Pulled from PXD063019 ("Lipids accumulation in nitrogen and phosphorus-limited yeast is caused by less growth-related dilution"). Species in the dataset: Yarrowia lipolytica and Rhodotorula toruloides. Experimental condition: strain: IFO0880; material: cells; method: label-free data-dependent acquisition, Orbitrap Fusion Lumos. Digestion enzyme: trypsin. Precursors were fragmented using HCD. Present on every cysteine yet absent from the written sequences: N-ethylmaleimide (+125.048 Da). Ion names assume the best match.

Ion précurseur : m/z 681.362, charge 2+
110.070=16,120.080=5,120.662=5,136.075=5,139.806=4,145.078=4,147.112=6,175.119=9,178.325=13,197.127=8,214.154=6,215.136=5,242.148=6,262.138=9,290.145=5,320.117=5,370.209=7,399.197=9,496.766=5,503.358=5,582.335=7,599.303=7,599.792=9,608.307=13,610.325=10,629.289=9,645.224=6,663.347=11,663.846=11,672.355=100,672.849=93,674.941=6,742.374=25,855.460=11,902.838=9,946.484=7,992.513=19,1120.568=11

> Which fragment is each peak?
147.112 [y1] | 262.138 [y2] | 399.197 [y3] | 629.289 [y5] | 742.374 [y6] | 855.460 [y7] | 992.513 [y8] | 496.766 [y8^2] | 1120.568 [y9] | 242.148 [b2] | 370.209 [b3] | 608.307 [b10^2] | 946.484 [b8-NH3] | 599.303 [b10-H2O^2] | 599.792 [b10-NH3^2] | 214.154 [a2] | 672.355 [precursor-H2O^2] | 672.849 [precursor-NH3^2] | 110.070 [imm(H)]

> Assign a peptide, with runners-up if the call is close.
QLQHILTEHDK
Probability: 0.99

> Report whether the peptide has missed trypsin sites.
No missed sites.

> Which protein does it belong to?
Arp2/3 complex 41 kDa subunit (FGENESH: predicted gene_9.116, A0A0K3CGT4, Rhodotorula toruloides), residues 44 to 54; it is shared, with other genes numbering 1.

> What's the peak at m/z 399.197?
The signal at m/z 399.197 corresponds to y3, namely the last 3 residues (HDK), charge 1+.

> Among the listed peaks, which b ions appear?
b2, b3 and b10.